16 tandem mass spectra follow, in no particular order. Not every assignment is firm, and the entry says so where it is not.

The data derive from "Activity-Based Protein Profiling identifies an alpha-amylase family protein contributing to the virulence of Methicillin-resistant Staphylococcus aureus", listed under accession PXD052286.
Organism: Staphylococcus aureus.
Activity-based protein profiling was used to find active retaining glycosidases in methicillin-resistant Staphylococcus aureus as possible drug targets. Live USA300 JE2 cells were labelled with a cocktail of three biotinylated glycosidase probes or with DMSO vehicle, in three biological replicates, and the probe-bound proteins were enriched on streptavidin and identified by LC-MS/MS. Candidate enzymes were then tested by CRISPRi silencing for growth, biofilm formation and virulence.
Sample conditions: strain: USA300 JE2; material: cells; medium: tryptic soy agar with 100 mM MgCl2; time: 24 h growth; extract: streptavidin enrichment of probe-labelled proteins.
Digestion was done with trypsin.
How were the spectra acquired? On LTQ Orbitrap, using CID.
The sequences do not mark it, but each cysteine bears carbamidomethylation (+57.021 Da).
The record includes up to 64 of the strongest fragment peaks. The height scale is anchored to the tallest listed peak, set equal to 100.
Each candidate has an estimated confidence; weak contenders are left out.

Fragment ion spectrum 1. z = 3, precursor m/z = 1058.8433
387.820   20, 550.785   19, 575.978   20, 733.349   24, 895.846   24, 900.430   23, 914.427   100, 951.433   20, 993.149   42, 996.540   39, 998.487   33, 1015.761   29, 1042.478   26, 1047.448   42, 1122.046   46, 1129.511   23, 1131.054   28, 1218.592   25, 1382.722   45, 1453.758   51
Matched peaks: 914.43 y8, 1042.48 y9, 1129.51 y10, 996.54 b10, 1382.72 b14, 1453.76 b15
Call: QAIDAGVDIIDTAVASM(ox)SGLTSQPSANSLYY
ID confidence: 0.60

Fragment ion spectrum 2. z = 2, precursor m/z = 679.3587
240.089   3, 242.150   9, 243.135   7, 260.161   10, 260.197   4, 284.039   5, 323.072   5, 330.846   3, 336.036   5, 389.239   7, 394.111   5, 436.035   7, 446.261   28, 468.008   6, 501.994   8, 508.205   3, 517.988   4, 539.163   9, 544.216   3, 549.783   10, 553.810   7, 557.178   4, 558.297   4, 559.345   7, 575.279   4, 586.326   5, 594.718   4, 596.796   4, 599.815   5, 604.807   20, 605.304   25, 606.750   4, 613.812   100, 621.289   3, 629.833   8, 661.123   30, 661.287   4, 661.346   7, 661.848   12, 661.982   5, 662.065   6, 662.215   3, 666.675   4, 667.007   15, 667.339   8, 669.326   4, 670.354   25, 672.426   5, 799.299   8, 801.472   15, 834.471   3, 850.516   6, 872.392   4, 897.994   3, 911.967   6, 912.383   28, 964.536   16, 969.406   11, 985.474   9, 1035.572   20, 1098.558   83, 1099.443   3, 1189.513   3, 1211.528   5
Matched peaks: 260.16 y2, 850.52 y7, 586.33 y10 2+, 508.21 b5, 621.29 b6, 872.39 b8, 985.47 b9, 1098.56 b10, 549.78 b10 2+, 613.81 b11 2+, 242.15 y2-H2O, 243.14 y2-NH3, 604.81 b11-H2O 2+, 605.30 b11-NH3 2+, 670.35 prec-H2O 2+
Call: DATGYINHLLQL
ID confidence: 0.99
Elemental formula: C61H96N16O19
Precursor error: -0.7 ppm
Bonds covered: 7 of 11
Cleavage: one end was not made by the enzyme

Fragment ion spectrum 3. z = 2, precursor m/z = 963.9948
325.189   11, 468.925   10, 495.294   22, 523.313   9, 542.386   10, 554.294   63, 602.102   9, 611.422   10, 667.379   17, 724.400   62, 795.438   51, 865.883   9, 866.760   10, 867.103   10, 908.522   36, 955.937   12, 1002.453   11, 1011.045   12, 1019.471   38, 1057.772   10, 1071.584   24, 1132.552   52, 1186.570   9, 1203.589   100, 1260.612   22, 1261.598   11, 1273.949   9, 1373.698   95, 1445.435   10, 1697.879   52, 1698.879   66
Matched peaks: 554.29 y5, 667.38 y6, 724.40 y7, 795.44 y8, 908.52 y9, 1071.58 y10, 1698.88 y16, 1019.47 b9, 1132.55 b10, 1203.59 b11, 1260.61 b12, 1373.70 b13, 1697.88 b16, 1002.45 b9-NH3, 1186.57 b11-NH3, 325.19 int PQV
Call: DLNLAEEAYLAGLPQVPN
ID confidence: 0.90
Elemental formula: C86H135N21O29
Precursor error: +0.8 ppm
Bonds covered: 8 of 17
Cleavage: one end was not made by the enzyme

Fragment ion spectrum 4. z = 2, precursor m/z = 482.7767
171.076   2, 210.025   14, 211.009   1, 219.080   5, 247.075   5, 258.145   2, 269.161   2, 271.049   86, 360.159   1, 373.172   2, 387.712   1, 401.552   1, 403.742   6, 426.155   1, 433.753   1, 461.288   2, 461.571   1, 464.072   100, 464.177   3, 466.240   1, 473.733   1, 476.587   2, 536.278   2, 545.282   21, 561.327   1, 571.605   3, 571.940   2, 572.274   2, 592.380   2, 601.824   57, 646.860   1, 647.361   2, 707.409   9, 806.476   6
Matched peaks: 269.16 y2, 592.38 y5, 707.41 y6, 806.48 y7, 403.74 y7 2+, 258.15 b3, 373.17 b4, 461.29 y4-H2O
Call: SAVDLPIHL
ID confidence: 0.75

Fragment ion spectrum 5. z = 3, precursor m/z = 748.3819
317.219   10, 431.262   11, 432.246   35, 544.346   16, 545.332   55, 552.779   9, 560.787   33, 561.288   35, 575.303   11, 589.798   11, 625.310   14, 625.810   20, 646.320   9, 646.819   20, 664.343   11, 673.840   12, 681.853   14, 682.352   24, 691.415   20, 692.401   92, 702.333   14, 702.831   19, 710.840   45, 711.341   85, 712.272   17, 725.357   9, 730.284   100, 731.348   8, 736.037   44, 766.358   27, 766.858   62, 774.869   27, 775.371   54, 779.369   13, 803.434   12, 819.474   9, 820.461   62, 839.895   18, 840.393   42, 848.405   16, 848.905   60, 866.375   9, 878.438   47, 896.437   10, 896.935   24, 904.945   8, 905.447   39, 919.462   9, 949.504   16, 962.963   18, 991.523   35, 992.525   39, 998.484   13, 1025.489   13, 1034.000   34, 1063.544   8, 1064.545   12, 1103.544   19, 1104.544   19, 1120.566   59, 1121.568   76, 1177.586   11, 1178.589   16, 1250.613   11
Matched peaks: 561.29 y10 2+, 1121.57 b10, 1104.54 y10-NH3, 552.78 y10-NH3 2+, 1103.54 b10-H2O
Call: EFSAMITDILPNFQFIGNGK selected as M+1
ID confidence: 0.55
Competing matches: HREGDHREHHRPGPQAVAR selected as M+1, 0.05
The fragments do not clearly separate these candidates.

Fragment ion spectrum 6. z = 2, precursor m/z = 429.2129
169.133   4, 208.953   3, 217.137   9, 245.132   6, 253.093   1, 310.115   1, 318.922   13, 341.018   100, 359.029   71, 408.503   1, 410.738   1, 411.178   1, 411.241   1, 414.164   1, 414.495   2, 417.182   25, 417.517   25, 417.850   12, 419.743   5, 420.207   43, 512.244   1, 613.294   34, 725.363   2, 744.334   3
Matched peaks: 512.24 y4, 613.29 y5, 744.33 y6, 245.13 b2, 725.36 b6, 217.14 a2, 420.21 prec-H2O 2+
Call: IMTEHLN
ID confidence: 0.95
Elemental formula: C36H60N10O12S
Precursor error: -0.0 ppm
Bonds covered: 4 of 6
Cleavage: one end was not made by the enzyme

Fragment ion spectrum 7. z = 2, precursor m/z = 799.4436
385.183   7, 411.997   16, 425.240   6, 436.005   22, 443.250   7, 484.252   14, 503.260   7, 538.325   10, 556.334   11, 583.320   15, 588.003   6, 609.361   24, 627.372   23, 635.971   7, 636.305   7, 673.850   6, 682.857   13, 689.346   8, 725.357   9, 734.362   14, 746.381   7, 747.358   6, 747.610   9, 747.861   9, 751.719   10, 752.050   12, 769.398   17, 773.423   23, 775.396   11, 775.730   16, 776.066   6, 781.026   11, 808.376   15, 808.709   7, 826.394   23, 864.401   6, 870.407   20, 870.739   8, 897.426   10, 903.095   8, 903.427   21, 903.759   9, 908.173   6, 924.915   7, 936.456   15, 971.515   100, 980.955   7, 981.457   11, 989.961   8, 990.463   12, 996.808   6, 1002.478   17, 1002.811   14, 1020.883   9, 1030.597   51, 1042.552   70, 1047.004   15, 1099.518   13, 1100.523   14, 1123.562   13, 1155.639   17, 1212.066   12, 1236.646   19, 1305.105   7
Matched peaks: 971.52 y9, 1042.55 y10, 1155.64 y11, 443.25 b4, 556.33 b5, 627.37 b6, 425.24 b4-H2O, 538.33 b5-H2O, 609.36 b6-H2O
Call: TVELIAPIAIEDGTR
ID confidence: 0.60

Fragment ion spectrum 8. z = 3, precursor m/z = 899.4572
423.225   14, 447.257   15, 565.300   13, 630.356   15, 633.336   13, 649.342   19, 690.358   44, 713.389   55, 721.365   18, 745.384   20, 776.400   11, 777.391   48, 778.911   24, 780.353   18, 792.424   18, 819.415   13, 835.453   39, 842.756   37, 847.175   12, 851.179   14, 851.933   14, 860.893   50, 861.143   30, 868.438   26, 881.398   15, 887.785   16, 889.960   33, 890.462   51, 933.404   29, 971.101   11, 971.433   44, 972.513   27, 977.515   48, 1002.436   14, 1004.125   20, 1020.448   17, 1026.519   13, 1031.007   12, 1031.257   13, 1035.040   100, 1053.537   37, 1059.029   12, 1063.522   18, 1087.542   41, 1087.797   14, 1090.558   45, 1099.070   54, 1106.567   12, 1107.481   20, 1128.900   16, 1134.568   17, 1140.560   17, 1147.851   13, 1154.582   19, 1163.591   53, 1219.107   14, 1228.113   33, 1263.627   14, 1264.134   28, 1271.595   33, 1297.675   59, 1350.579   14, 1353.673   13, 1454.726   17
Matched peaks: 630.36 y5, 745.38 y6, 972.51 y8, 1087.54 y9, 1297.68 y11, 649.34 y11 2+, 713.39 y12 2+, 778.91 y13 2+, 835.45 y14 2+, 1035.04 y18 2+, 1099.07 y19 2+, 1163.59 y20 2+, 1228.11 y21 2+, 1263.63 y22 2+, 842.76 y22 3+, 1140.56 b11, 1271.60 b12, 1026.52 y18-NH3 2+, 1090.56 y19-NH3 2+, 1154.58 y20-H2O 2+, 1219.11 y21-H2O 2+, 881.40 b9-H2O, 1264.13 y22 2+ 13C
Call: GLAEEQN(deam)GVQLMKPIDNLDNLLDR
ID confidence: 0.98
Elemental formula: C114H190N32O41S
Precursor error: +0.4 ppm
Bonds covered: 13 of 23

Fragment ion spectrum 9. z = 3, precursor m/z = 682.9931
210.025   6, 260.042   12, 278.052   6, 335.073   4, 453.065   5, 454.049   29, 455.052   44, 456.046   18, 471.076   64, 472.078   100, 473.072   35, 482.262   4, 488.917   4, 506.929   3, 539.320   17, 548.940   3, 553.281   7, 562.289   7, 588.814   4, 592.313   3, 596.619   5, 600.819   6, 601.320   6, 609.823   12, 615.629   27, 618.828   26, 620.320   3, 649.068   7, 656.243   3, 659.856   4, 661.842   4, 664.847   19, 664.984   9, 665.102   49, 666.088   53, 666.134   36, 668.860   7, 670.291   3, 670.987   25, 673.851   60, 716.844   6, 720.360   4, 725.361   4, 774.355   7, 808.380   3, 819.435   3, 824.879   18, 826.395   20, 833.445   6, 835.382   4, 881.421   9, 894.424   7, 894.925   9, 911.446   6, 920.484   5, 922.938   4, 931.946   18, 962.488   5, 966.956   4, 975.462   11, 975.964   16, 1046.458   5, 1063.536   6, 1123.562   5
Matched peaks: 482.26 y4, 819.44 y7, 920.48 y8, 716.84 y12 2+, 774.36 y13 2+, 824.88 y14 2+, 881.42 y15 2+, 931.95 y16 2+, 975.46 y17 2+, 835.38 b8, 922.94 y16-H2O 2+, 966.96 y17-NH3 2+, 975.96 y17 2+ 13C
Call: PSTLTDGYYETSIHSFTK
ID confidence: 0.90
Elemental formula: C92H135N21O32
Precursor error: -0.4 ppm
Bonds covered: 10 of 17

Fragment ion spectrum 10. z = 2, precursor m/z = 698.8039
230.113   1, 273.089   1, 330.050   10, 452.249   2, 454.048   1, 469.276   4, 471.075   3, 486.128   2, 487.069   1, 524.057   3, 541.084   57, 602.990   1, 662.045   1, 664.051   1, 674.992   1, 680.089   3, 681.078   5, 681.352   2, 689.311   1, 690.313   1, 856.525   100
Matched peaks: 230.11 y2, 690.31 y6
Call: MEWM(ox)LAQFNNP
ID confidence: 0.30
Competing matches: M(ox)EWMLAQFNNP, 0.25; MEW(ox)MLAQFNNP, 0.05
The site of the modification is ambiguous.

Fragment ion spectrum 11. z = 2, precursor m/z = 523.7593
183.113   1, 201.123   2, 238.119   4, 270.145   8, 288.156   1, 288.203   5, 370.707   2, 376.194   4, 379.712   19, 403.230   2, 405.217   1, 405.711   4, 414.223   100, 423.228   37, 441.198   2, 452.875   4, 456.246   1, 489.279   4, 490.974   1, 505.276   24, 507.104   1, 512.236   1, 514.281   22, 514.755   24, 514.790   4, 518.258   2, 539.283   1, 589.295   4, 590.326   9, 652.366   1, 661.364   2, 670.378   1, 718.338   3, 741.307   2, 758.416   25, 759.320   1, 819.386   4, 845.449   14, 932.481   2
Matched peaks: 288.20 y2, 403.23 y3, 518.26 y4, 589.30 y5, 718.34 y6, 759.32 b7, 441.20 b4-NH3, 512.24 b5-NH3, 741.31 b7-H2O, 514.76 prec-H2O 2+
Call: QSIEADDIR
ID confidence: 0.90
Elemental formula: C42H71N13O18
Precursor error: +0.0 ppm
Bonds covered: 5 of 8
Cleavage: one end was not made by the enzyme

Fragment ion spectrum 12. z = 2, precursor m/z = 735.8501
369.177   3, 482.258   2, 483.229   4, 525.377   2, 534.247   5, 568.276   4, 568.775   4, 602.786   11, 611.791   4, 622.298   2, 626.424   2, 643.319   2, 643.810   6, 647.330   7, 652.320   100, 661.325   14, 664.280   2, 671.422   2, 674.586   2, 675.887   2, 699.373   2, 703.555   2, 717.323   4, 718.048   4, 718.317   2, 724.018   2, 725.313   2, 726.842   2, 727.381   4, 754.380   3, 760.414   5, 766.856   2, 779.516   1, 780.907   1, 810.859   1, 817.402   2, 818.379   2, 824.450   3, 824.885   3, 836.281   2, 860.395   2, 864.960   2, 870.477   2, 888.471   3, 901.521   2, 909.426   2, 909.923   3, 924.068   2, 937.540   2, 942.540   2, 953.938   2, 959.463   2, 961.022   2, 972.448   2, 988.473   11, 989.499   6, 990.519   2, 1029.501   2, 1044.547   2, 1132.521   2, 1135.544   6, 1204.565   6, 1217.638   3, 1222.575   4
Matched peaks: 483.23 y4, 754.38 y7, 717.32 b6, 988.47 b9, 1135.54 b10, 1222.58 b11, 1204.57 b11-H2O, 726.84 prec-H2O 2+
Call: QPNFTETGIFSVM
ID confidence: 0.85
Elemental formula: C66H99N15O21S
Precursor error: -0.3 ppm
Bonds covered: 4 of 12
Cleavage: one end was not made by the enzyme

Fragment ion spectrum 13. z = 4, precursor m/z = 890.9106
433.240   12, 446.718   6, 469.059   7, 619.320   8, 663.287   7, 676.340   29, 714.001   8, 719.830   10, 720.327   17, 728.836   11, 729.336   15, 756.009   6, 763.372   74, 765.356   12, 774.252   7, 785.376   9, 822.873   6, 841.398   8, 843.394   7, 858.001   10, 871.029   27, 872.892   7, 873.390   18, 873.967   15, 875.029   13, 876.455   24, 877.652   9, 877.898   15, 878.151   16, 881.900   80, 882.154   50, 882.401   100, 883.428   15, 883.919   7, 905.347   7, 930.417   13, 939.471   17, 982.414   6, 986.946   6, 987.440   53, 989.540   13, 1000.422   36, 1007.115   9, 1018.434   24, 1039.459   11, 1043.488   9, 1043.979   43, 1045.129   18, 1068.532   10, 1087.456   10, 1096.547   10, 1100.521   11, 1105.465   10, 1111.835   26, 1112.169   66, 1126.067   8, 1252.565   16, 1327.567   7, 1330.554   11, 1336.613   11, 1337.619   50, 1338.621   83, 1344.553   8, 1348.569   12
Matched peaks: 1018.43 y8, 1043.49 b19 2+, 1337.62 b24 2+, 1000.42 y8-H2O, 729.34 y12-H2O 2+, 1105.47 y19-NH3 2+
Call: IVGDVMGKYHPHGDSSIYEAMVRMAQ(deam)DFSYR
ID confidence: 0.35

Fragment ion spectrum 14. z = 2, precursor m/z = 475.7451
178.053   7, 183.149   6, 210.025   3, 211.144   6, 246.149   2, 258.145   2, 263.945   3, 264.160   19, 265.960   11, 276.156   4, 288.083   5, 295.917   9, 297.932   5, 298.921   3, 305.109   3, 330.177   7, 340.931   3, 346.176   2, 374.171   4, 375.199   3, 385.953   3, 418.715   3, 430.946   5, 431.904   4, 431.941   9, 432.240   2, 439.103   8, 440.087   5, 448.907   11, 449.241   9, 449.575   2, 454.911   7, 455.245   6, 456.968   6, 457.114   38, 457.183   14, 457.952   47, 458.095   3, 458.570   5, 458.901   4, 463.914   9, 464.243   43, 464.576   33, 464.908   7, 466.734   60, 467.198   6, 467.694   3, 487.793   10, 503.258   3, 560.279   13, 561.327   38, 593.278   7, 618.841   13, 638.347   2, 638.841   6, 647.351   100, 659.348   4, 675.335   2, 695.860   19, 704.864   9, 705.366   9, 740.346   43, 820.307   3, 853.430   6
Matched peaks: 276.16 y2, 593.28 y5, 740.35 y6, 853.43 y7, 211.14 b2, 675.34 b6, 258.15 y2-H2O, 183.15 a2
Call: PLFTSEEK
ID confidence: 0.45

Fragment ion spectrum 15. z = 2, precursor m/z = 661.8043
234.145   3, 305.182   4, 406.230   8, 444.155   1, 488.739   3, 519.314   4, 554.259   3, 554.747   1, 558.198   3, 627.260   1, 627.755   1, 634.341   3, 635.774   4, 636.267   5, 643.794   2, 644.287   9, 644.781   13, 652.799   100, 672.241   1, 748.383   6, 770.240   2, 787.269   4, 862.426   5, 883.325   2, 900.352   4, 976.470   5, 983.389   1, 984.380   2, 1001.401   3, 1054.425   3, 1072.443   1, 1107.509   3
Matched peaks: 234.15 y2, 305.18 y3, 406.23 y4, 519.31 y5, 634.34 y6, 748.38 y7, 862.43 y8, 976.47 y9, 488.74 y9 2+, 1107.51 y10, 554.26 y10 2+, 444.16 b4-NH3, 558.20 b5-NH3, 672.24 b6-NH3, 787.27 b7-NH3, 900.35 b8-NH3, 1001.40 b9-NH3, 1072.44 b10-NH3, 652.80 prec-H2O 2+
Call: QSMNNNDLTASK
ID confidence: 0.99
Elemental formula: C51H87N17O22S
Precursor error: +0.6 ppm
Bonds covered: 9 of 11
Cleavage: one end was not made by the enzyme

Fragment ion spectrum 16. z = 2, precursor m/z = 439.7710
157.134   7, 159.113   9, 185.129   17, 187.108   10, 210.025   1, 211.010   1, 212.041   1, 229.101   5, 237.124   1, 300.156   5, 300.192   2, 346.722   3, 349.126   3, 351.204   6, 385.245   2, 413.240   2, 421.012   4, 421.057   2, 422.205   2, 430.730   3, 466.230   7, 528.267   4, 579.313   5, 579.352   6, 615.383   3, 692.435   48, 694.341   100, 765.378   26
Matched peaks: no assignments
Call: unassigned